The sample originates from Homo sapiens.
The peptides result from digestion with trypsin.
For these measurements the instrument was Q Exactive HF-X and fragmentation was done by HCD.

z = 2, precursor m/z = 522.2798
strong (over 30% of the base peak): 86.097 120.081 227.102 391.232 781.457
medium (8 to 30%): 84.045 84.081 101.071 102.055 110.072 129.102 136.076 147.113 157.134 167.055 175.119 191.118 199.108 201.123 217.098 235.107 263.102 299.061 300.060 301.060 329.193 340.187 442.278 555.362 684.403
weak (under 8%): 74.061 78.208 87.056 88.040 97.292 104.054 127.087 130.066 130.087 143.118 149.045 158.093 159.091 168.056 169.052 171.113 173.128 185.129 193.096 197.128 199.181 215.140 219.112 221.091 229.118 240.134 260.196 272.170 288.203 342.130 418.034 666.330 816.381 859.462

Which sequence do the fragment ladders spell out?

Charge 2+ and m/z 522.2798 put the neutral mass of the precursor at 1042.545 Da.

Reading the y ions from the C-terminus, with water plus a proton (19.018) as the start:
y1 175.119: +156.101 = R
y2 272.170: +97.051 = P
y3 329.193: +57.023 = G
y4 442.278: +113.085 = L/I
y5 555.362: +113.084 = L/I
y6 684.403: +129.041 = E
y7 781.457: +97.054 = P
Difference between MH+ and the last y ion: 262.10 = a gap that fits D + F, or M + M (order open)

These steps get as far as <262.10>PELLGPR, leaving the gaps open. Any L could be I.

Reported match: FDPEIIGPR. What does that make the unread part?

262.10 = FD (calculated 262.095)
Peptide mass: 1042.545 Da (calculated).

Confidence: high
Assigned peaks:
y1: 175.119
y2: 272.170
y3: 329.193
y4: 442.278
y5: 555.362
y6: 684.403
y7: 781.457
y7++: 391.232
b2: 263.102
y1-NH3: 158.093
a2: 235.107
internal IG-CO: 143.118
internal IG: 171.113
internal PE-CO: 199.108
internal PE: 227.102
internal PEI: 340.187
internal DPE: 342.130
imm(E-H2O): 84.045
imm(L/I): 86.097
imm(D): 88.040
imm(E): 102.055
imm(F): 120.081